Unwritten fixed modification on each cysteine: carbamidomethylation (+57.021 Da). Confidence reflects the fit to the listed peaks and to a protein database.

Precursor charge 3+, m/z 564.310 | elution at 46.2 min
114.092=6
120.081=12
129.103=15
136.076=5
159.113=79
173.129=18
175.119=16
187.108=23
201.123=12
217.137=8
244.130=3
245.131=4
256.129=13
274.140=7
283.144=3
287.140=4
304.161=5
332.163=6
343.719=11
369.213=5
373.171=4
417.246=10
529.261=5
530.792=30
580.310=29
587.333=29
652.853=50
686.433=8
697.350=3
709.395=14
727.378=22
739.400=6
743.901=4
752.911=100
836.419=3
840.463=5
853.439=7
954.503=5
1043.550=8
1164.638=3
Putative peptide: SVSIMLGTTDLLRER (confidence 99%)
Elemental formula: C71H127N21O24S
Bond coverage: 8 of 14
Protein: Scavenger receptor class A member 3 (SCARA3, Q6AZY7)
Species: Homo sapiens
Observed mass: 1689.908 Da
Stretches of unproven order: S1-V2, G7-D10, L11-R13
Ion assignments:
175.12	y1
304.16	y2
686.43	y5
343.72	y5++
530.79	y9++
587.33	y10++
652.85	y11++
709.40	y12++
752.91	y13++
187.11	b2
274.14	b3
1043.55	y9-NH3
743.90	y13-H2O++
256.13	b3-H2O
369.21	b4-H2O
159.11	a2
173.13	SI-CO internal
201.12	SI internal
217.14	IM-CO internal
245.13	IM internal
332.16	SIM internal

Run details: Source species: Homo sapiens. The proteins were cleaved with trypsin. The data were collected using HCD fragmentation.